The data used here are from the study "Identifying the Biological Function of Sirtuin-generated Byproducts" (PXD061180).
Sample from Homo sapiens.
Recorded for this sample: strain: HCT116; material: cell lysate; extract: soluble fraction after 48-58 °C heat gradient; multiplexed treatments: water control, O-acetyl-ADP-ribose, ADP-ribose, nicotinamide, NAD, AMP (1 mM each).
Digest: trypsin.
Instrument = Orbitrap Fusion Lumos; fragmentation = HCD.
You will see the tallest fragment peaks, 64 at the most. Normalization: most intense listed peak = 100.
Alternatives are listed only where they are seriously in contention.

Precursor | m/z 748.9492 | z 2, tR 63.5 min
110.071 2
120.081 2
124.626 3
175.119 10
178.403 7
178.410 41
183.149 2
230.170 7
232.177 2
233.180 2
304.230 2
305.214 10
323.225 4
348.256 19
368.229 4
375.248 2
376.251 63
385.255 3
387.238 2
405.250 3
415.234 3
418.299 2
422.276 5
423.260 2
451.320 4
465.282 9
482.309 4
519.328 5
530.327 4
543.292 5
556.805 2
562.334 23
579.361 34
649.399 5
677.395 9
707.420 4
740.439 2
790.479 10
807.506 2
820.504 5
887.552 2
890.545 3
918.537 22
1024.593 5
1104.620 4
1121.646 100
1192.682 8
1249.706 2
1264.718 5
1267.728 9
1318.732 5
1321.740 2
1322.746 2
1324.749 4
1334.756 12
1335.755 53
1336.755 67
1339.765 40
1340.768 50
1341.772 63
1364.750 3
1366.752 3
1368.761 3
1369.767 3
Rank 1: (+304.21)-APGFLQPPPLR
Certainty: 99%
Mass error: +0.2 ppm | Cleavages seen: 9 of 10 | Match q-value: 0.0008 | Taxon: Homo sapiens | Observed mass: 1495.884 Da | Order taken from the database: P9-L10
What each peak is:
- 120.08: immonium F
- 175.12: y1
- 305.21: whole tag
- 348.26: a1
- 368.23: y3-NH3
- 376.25: b1
- 385.26: y3
- 405.25: internal PPPL
- 415.23: internal PGFL
- 465.28: y4-NH3
- 482.31: y4
- 530.33: b3
- 543.29: internal PGFLQ
- 562.33: y5-NH3
- 579.36: y5
- 649.40: a4
- 677.40: b4
- 707.42: y6
- 740.44: prec-NH3++
- 790.48: b5
- 820.50: y7
- 890.55: a6
- 918.54: b6
- 1024.59: y9
- 1104.62: y10-NH3
- 1121.65: y10